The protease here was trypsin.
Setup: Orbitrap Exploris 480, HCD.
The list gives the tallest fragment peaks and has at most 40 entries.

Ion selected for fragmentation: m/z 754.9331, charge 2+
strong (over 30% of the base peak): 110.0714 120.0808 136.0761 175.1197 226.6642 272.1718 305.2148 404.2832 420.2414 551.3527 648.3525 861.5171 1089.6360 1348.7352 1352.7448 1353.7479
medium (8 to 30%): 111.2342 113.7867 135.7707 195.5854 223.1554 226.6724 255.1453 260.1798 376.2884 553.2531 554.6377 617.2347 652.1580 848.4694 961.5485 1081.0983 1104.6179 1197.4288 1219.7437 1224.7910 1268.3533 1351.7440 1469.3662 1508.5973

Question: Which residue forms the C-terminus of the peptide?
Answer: Arginine (R).

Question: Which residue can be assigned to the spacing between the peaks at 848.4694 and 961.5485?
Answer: Observed difference: 113.0791. Matching residue: leucine or isoleucine (L/I). Residue mass: 113.0841.

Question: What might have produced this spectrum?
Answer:
#1 (tmtpro)-DIDLSLYIPR, probability 99%

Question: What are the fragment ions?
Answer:
  861.5171 y7
  136.0761 imm Y
  272.1718 y2
  648.3525 b3
  420.2414 b1
  175.1197 y1
  1089.6360 y9
  305.2148 cleaved tag
  848.4694 b5
  961.5485 b6
  255.1453 y2-NH3

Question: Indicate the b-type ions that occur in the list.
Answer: b1, b3, b5 and b6.

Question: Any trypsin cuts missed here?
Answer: No.